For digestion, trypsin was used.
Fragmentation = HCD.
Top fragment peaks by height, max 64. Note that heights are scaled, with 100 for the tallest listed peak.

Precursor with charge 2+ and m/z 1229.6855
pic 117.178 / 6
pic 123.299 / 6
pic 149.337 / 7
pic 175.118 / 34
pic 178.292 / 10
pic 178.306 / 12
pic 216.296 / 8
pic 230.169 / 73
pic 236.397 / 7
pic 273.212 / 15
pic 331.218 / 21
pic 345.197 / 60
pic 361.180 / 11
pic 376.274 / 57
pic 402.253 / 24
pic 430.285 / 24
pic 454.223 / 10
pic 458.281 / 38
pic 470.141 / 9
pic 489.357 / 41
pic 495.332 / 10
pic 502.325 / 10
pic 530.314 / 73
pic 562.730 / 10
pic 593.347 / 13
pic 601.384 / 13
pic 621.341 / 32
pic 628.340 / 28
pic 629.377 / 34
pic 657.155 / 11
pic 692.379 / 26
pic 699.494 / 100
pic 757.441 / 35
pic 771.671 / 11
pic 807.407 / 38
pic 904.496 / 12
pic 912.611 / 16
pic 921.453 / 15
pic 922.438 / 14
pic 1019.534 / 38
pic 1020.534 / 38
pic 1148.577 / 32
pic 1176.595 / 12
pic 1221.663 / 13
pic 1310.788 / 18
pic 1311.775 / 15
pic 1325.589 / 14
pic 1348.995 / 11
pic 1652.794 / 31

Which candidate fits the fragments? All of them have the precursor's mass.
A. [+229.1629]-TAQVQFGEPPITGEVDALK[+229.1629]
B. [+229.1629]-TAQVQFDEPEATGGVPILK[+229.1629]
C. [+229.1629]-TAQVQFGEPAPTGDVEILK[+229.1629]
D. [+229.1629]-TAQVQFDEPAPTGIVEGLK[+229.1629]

Candidate B, [+229.1629]-TAQVQFDEPEATGGVPILK[+229.1629].

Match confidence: confident, 99%
Peak identities: tag ion at 230.169, b1 at 331.218, y1 at 376.274, b2 at 402.253, y2 at 489.357, a3 at 502.325, b3 at 530.314, a4 at 601.384, b4 at 629.377, y4 at 699.494, b5 at 757.441, b6 at 904.496, y7 at 912.611, b7 at 1019.534, y17-NH3²⁺ at 1020.534, b8 at 1148.577, y11 at 1310.788